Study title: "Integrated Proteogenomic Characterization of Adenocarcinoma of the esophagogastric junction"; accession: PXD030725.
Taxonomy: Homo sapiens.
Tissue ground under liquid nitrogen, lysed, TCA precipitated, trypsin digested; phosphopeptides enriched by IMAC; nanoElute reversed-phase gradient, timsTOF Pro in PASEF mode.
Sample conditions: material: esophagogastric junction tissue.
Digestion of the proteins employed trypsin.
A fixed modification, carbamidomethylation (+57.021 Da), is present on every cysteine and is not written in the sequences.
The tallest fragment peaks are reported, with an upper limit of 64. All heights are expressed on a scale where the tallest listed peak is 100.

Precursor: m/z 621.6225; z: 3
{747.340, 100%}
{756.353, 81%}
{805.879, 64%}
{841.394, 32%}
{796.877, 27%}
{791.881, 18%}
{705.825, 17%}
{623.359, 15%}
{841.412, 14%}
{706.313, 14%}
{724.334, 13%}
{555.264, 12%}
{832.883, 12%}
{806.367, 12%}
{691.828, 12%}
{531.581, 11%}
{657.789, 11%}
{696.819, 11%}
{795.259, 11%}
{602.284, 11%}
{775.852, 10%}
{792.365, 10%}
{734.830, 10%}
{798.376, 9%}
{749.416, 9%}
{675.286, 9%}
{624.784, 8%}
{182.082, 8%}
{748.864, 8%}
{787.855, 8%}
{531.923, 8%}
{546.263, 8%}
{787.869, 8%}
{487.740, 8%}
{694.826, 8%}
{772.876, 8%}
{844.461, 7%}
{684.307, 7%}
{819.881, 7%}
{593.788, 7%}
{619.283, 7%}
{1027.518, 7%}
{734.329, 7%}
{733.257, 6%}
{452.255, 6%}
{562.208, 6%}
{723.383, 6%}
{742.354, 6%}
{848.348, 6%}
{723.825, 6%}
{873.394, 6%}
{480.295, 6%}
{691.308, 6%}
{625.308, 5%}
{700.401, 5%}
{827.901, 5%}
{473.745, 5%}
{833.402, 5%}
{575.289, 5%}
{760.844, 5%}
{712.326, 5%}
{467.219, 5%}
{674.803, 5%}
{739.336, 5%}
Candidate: KTHIQDNHDGTYTVAY
Estimated confidence: very likely, 85%
Modifications: none
Molecular formula: C81H119N23O28
Monoisotopic mass: 1861.8595 Da
Bonds covered: 7 of 15
Source protein: Filamin-A (FLNA, P21333)
Position in protein: 1593-1608
Cleavage: one end was not made by the enzyme
Residues the ladder does not order: K1-I4, Q5-D6, N7-H8, D9-Y12
What each peak is:
y1 182.082
b4 480.295
b8^2 487.740
b12-H2O^2 696.819
b12^2 705.825
b6 723.383
b13-H2O^2 747.340
b13^2 756.353
b14-H2O^2 796.877
b14^2 805.879
b15-NH3^2 832.883
b15^2 841.394